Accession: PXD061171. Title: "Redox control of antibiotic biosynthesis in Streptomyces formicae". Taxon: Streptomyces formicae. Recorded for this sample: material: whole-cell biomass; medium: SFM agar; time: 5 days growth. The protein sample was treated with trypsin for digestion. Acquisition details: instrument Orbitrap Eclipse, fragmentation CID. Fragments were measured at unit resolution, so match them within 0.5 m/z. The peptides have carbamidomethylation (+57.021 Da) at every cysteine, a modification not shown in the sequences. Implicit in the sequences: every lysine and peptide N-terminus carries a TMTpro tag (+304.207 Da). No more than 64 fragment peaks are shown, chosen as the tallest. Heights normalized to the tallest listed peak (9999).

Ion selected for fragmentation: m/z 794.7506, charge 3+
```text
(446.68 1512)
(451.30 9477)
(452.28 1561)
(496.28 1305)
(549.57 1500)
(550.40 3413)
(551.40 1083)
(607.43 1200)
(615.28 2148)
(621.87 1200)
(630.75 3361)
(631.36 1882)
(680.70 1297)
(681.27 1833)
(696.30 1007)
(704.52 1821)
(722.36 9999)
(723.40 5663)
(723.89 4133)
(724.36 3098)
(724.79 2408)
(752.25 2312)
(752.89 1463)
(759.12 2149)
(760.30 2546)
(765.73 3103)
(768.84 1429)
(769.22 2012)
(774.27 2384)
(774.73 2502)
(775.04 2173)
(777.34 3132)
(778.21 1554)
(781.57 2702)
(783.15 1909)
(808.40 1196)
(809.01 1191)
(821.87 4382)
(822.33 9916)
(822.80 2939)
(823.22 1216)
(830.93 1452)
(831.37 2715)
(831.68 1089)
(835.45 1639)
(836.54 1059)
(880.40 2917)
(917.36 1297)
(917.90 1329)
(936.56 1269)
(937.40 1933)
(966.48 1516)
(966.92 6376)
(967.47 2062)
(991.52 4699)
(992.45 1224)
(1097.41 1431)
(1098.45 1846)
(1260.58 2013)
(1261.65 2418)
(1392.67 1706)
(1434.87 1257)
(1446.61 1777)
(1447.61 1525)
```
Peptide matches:
* YTGGNNWYWTIDGVK | 99%
PTMs: only the fixed ones | Elemental formula: C99[13C]14H162N22[15N]4O30 | Calculated mass: 2381.2301 Da | Bonds covered: 8 of 14 | Precursor neutral mass: 2381.230 Da | Order not shown by the fragments: Y1-W7
Matched peaks: 451.30: y1 | 452.28: y1+i | 549.57: b7^2 | 550.40: y2 | 551.40: y2+i | 607.43: y3 | 621.87: b8-H2O^2 | 630.75: b8^2 | 722.36: y4 | 723.40: y4+i | 723.89: b9^2 | 774.73: b10^2 | 821.87: b11-H2O^2 | 831.37: b11^2 | 835.45: y5 | 836.54: y5+i | 936.56: y6 | 966.92: b14^2 | 1097.41: b7 | 1260.58: b8 | 1446.61: b9 | 1447.61: b9+i